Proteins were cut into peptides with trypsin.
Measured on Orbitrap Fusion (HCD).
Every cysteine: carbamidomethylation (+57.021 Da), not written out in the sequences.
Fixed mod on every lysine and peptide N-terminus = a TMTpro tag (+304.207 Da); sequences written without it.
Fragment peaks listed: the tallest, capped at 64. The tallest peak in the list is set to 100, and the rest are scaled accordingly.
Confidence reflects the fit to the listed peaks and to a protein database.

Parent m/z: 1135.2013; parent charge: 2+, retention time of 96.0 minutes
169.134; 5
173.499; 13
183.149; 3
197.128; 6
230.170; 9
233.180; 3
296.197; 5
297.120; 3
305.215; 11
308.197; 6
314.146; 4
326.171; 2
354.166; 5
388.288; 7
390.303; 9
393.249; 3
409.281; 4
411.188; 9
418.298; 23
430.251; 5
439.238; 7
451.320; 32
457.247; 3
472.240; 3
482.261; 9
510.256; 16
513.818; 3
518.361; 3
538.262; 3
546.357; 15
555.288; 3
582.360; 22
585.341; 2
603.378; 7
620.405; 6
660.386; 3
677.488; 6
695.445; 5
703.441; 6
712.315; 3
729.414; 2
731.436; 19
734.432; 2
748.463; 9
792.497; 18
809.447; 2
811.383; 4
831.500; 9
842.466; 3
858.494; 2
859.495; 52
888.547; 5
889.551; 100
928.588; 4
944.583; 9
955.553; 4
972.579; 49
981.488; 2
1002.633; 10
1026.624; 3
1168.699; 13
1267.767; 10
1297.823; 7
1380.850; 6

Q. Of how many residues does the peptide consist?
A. A total of 15 residues.

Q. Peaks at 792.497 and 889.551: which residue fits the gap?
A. Observed 97.054, residue mass 97.053, matched to proline (P).

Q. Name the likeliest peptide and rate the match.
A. LQGQQLPVVLPPIMK, very strong, 99%

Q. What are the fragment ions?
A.
169.134,internal PV-CO
197.128,internal PV
296.197,internal PVV
305.215,tag ion
308.197,internal LPP
314.146,internal QGQ
390.303,a1
409.281,internal LPVV
418.298,b1
439.238,internal PPIM
451.320,y1
518.361,a2
546.357,b2
582.360,y2
603.378,b3
695.445,y3
703.441,a4
731.436,b4
792.497,y4
831.500,a5
842.466,b5-NH3
859.495,b5
889.551,y5
944.583,a6
955.553,b6-NH3
972.579,b6
1002.633,y6
1168.699,b8
1267.767,b9
1297.823,y9
1380.850,b10

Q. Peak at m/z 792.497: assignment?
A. For m/z 792.497, the assignment is y4: the last 4 residues (PIMK), charge 1+.